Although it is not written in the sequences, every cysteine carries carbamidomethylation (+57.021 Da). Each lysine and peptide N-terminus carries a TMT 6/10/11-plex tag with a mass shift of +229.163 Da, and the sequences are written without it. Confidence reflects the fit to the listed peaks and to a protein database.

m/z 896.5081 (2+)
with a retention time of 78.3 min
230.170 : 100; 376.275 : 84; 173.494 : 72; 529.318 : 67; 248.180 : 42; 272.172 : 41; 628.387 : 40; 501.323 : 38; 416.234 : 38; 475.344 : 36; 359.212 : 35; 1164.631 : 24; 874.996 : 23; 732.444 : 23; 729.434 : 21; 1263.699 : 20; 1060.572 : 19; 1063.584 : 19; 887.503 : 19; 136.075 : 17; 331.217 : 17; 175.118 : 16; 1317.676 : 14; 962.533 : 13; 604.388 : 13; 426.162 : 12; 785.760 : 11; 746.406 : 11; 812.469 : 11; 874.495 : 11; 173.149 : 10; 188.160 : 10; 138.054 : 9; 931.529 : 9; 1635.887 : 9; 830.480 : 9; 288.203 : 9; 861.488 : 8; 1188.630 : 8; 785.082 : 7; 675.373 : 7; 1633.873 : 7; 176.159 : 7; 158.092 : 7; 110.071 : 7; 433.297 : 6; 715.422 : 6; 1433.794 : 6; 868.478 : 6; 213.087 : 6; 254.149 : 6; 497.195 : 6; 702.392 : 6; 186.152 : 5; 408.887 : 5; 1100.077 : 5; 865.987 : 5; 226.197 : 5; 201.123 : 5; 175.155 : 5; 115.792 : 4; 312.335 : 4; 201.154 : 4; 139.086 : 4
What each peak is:
mz,ion
376.275,y1 +K
475.344,y2 +V
604.388,y3 +E
732.444,y4 +Q
861.488,y5 +E
962.533,y6 +T
1063.584,y7 +T
1164.631,y8 +T
1263.699,y9 +V
1433.794,y11 +GI
359.212,b1 +E
416.234,b2 +G
529.318,b3 +I
628.387,b4 +V
729.434,b5 +T
830.480,b6 +T
931.529,b7 +T
1060.572,b8 +E
1188.630,b9 +Q
1317.676,b10 +E
715.422,y4-NH3
812.469,b6-H2O
331.217,a1
501.323,a3
887.503,prec-H2O++
201.123,int. VT
230.170,cleaved tag
Possible sequences:
#1 EGIVTTTEQEVK (firm)
PTMs: only the fixed ones
Chemical formula: C72[13C]8H136N16[15N]2O27
Monoisotopic mass: 1791.0031 Da
Precursor error: -0.8 ppm
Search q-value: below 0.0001
Neutral mass: 1791.002 Da
Residues the ladder does not order: none

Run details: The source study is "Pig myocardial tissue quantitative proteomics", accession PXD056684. Sample origin: Sus scrofa domesticus. Sample conditions: strain: Large White; material: myocardial tissue. Cleaved with trypsin. MS2 spectra: HCD, acquired on Orbitrap Fusion.